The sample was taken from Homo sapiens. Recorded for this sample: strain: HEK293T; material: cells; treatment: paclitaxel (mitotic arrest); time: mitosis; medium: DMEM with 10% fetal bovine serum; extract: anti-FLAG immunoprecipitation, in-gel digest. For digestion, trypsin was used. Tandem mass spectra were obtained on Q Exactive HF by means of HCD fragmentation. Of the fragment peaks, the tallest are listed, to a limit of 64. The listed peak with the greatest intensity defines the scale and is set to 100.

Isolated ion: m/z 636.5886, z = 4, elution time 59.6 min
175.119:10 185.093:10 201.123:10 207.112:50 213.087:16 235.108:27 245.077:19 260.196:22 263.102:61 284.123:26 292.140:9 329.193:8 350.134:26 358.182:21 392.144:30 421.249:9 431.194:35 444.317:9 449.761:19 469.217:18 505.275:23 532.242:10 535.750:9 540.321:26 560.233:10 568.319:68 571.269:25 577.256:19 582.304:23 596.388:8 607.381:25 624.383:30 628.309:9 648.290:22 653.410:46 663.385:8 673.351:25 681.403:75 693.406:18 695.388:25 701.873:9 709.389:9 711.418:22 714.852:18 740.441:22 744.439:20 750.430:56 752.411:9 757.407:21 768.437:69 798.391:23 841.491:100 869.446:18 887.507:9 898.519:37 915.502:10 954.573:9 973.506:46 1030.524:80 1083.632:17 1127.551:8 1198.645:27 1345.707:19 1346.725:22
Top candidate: [Carbamidomethyl]-GSRPLLSFDPAFDELPHYALLK (more likely than not, 70%)
Measured neutral mass: 2542.325 Da
Peak labels:
m/z 185.09: internal-DP-CO
m/z 201.12: internal-LS
m/z 207.11: internal-SF-CO
m/z 213.09: internal-DP
m/z 235.11: internal-SF
m/z 245.08: internal-DE
m/z 260.20: y2
m/z 263.10: internal-FD
m/z 284.12: internal-DPA
m/z 350.13: internal-SFD
m/z 358.18: b3
m/z 392.14: internal-FDE
m/z 421.25: y7^2
m/z 431.19: internal-FDPA
m/z 444.32: y4
m/z 469.22: internal-PHYA
m/z 505.28: y13^3
m/z 540.32: a5
m/z 560.23: internal-PAFDE
m/z 568.32: b5
m/z 582.30: internal-PHYAL
m/z 607.38: y5
m/z 653.41: a6
m/z 663.39: b6-H2O
m/z 673.35: b12^2
m/z 681.40: b6
m/z 695.39: internal-PHYALL
m/z 740.44: a7
m/z 744.44: y6
m/z 750.43: b7-H2O
m/z 757.41: y13^2
m/z 768.44: b7
m/z 841.49: y7
m/z 887.51: a8
m/z 915.50: b8
m/z 954.57: y8
m/z 1030.52: b9
m/z 1083.63: y9